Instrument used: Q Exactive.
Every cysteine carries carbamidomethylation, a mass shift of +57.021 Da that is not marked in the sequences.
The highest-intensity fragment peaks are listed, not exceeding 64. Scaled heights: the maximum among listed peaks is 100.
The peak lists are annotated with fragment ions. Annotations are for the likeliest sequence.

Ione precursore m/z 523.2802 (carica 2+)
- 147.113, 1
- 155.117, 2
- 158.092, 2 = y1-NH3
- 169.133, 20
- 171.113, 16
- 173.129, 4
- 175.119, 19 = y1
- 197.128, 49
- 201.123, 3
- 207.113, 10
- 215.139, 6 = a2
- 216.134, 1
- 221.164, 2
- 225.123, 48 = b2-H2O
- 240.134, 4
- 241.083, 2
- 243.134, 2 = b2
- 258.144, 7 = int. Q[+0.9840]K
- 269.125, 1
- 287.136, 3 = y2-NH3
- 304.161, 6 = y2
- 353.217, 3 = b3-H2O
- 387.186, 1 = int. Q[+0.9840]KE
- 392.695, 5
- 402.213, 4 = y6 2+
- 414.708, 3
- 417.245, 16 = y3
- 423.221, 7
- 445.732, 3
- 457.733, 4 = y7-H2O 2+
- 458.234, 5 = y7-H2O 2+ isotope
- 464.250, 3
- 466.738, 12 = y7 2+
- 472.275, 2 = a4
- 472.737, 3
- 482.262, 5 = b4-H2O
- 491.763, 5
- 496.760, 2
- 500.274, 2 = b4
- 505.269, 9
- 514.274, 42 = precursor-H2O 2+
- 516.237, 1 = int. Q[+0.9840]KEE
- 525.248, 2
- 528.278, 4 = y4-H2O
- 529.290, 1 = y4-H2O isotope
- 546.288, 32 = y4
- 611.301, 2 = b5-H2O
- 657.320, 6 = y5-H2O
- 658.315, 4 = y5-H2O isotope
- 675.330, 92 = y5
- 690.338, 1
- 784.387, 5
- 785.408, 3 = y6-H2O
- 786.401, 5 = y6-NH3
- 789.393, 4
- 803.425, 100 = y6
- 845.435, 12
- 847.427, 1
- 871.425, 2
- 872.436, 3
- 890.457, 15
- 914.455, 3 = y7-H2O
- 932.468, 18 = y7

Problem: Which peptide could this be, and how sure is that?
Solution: LQ[+0.9840]KEELQ[+0.9840]R
Confidence: 99%

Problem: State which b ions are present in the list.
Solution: b2 and b4.

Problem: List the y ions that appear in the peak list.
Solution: y1, y2, y3, y4, y5, y6 and y7.